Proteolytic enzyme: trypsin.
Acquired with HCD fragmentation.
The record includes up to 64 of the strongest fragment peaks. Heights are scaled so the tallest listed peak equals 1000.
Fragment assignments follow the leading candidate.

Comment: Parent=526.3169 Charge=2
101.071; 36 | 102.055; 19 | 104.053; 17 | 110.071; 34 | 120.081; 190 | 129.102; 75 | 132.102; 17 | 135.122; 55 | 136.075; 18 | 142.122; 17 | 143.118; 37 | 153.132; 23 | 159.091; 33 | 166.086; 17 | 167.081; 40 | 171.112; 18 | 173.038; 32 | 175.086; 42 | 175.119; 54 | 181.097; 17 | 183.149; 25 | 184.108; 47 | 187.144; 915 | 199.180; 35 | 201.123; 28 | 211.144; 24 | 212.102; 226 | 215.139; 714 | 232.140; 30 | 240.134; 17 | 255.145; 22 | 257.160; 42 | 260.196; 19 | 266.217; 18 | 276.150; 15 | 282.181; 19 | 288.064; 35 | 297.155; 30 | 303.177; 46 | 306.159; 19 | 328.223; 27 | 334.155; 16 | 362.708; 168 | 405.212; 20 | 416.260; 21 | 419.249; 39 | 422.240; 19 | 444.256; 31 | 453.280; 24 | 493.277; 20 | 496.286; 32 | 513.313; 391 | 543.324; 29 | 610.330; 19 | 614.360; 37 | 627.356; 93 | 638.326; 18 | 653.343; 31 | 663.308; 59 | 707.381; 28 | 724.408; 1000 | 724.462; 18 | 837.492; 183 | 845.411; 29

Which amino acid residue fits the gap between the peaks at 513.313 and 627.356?
Between the peaks lies a gap of 114.043, matching asparagine (N), for which the residue mass is 114.043.

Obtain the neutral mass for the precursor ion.
In daltons, 1050.619, from (m/z − 1.00728) × 2.

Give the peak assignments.
| m/z | ion |
|---|---|
| 175.119 | y1 +R |
| 232.140 | y2 +G |
| 303.177 | y3 +A |
| 416.260 | y4 +L |
| 513.313 | y5 +P |
| 257.160 | y5(2+) |
| 627.356 | y6 +N |
| 724.408 | y7 +P |
| 362.708 | y7(2+) |
| 837.492 | y8 +I |
| 419.249 | y8(2+) |
| 215.139 | b2 +TI |
| 328.223 | b3 +I |
| 496.286 | y5-NH3 |
| 610.330 | y6-NH3 |
| 707.381 | y7-NH3 |
| 187.144 | a2 |
| 183.149 | internal IP-CO |
| 184.108 | internal PN-CO |
| 211.144 | internal IP |
| 212.102 | internal PN |
| 282.181 | internal PLA |
| 422.240 | internal IPNP |
| 493.277 | internal PNPLA |

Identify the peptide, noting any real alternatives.
#1 TIIPNPLAGR	0.99